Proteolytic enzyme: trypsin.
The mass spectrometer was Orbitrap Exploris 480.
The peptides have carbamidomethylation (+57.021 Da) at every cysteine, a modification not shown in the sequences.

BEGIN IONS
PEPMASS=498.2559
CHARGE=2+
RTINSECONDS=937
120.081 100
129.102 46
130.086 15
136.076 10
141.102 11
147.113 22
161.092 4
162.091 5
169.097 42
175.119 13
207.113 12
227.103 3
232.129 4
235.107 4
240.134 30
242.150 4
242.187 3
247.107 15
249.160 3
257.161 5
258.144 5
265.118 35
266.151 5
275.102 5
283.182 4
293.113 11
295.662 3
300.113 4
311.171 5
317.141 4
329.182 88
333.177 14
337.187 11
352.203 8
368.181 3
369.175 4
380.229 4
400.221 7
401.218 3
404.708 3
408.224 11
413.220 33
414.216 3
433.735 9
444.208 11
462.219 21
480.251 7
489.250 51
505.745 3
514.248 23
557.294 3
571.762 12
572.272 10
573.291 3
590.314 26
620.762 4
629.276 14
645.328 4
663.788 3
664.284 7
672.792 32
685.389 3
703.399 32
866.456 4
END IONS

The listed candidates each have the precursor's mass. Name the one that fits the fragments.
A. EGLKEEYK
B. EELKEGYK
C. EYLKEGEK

EYLKEGEK, choice C. Per candidate, the matched b and y ions number 4 for A, 3 for B and 10 for C.

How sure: 99%
Annotated peaks:
- y1-18, 129.102
- y1-17, 130.086
- imm Y, 136.076
- y1, 147.113
- y2-18, 258.144
- a2, 265.118
- b2-18, 275.102
- b2, 293.113
- y5^2, 295.662
- y3, 333.177
- y6^2, 352.203
- y7^2, 433.735
- y4-18, 444.208
- y4, 462.219
- prec-18^2, 489.250
- y5-17, 573.291
- y5, 590.314
- b5-18, 645.328
- y6-18, 685.389
- y6, 703.399
- y7, 866.456